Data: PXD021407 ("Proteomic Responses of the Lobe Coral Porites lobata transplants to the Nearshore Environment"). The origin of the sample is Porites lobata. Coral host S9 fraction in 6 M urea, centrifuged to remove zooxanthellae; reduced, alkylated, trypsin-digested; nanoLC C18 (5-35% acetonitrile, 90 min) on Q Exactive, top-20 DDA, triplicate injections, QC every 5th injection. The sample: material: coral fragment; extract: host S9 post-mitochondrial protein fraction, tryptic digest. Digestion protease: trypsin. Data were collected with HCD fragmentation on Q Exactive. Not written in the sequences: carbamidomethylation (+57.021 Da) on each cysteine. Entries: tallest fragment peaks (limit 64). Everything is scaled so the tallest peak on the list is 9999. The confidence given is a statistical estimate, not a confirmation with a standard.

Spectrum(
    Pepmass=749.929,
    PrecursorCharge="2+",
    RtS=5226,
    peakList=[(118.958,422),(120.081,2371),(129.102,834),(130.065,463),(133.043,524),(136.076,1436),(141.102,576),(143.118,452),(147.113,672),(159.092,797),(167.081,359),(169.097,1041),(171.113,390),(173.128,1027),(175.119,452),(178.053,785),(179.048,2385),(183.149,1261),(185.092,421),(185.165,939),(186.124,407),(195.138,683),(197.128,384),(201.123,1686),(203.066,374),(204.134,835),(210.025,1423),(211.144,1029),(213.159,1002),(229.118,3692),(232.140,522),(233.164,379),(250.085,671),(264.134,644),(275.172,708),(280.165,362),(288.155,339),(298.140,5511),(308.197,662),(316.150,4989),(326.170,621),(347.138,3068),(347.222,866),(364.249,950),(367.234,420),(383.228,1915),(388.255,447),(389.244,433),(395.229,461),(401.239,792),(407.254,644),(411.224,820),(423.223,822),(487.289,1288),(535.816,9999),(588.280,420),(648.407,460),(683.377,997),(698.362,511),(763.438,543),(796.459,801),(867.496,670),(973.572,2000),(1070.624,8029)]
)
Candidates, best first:
#1 IDSLPPIDFILAGK, probability 99%
Modifications: none | Calculated monoisotopic mass: 1497.8443 Da | Cleavages seen: 10 of 13 | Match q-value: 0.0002 | Precursor neutral mass: 1497.843 Da | Stretches of unproven order: I1-D2, P6-I7, F9-I10
Fragment assignments: 535.816 (y10^2), 1070.624 (y10), 298.140 (b3-H2O), 316.150 (b3), 229.118 (b2), 120.081 (imm. F), 973.572 (y9), 201.123 (a2), 487.289 (y9^2), 183.149 (int LP-CO), 211.144 (int LP), 683.377 (int PPIDFI), 204.134 (y2), 129.102 (y1-H2O), 423.223 (int PPID), 411.224 (b4-H2O), 275.172 (y3), 147.113 (y1), 308.197 (int LPP), 326.170 (int PID), 763.438 (y7), 395.229 (int SLPP), 648.407 (y6), 388.255 (y4), 186.124 (y2-H2O), 203.066 (int DS), 288.155 (a3)